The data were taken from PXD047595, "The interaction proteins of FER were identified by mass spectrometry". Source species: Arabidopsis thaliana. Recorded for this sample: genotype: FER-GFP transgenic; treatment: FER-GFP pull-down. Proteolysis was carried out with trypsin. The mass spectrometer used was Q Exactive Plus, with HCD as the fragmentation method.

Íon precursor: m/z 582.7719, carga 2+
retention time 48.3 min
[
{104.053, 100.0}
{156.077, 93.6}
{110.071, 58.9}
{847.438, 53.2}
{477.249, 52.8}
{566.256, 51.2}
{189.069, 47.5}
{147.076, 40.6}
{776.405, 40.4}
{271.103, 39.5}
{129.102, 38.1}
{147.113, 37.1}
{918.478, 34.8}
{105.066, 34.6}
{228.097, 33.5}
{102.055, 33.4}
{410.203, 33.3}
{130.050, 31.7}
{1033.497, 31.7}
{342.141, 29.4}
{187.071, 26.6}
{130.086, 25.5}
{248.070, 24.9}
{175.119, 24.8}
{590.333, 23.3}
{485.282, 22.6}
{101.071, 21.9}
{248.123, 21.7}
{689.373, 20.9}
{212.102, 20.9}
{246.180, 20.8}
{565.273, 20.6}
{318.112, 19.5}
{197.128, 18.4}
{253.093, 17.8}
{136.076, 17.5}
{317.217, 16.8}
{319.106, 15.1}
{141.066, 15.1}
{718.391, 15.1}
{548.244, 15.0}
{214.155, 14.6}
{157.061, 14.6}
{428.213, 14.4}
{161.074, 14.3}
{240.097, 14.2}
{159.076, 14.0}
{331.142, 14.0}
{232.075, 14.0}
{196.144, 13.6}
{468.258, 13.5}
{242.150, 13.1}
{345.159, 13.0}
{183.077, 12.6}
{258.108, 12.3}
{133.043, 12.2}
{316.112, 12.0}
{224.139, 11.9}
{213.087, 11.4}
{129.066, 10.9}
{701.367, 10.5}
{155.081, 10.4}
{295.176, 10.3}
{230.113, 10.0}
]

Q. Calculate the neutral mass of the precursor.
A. Mass (neutral) 1163.529 Da, computed as (m/z − 1.00728) × 2.

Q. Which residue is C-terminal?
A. Lysine (K)

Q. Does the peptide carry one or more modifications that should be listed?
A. Yes: carbamidomethylation on C7.

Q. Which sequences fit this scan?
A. MGEEQIC(+57.02)AVK 0.99

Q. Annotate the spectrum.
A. 147.113 (y(1)), 246.180 (y(2)), 317.217 (y(3)), 477.249 (y(4)), 590.333 (y(5)), 718.391 (y(6)), 847.438 (y(7)), 1033.497 (y(9)), 189.069 (b(2)), 318.112 (b(3)), 129.102 (y(1)-18), 130.086 (y(1)-17), 701.367 (y(6)-17), 161.074 (a(2)), 316.112 (internal-GEE), 331.142 (internal-C(+57.02)AV), 345.159 (internal-IC(+57.02)A), 101.071 (imm. Q), 102.055 (imm. E), 104.053 (imm. M), 133.043 (imm. C(cam))

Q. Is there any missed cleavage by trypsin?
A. Zero.

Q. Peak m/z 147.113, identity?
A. You are looking at y(1) at m/z 147.113, which corresponds to the last residue (K), charge 1+.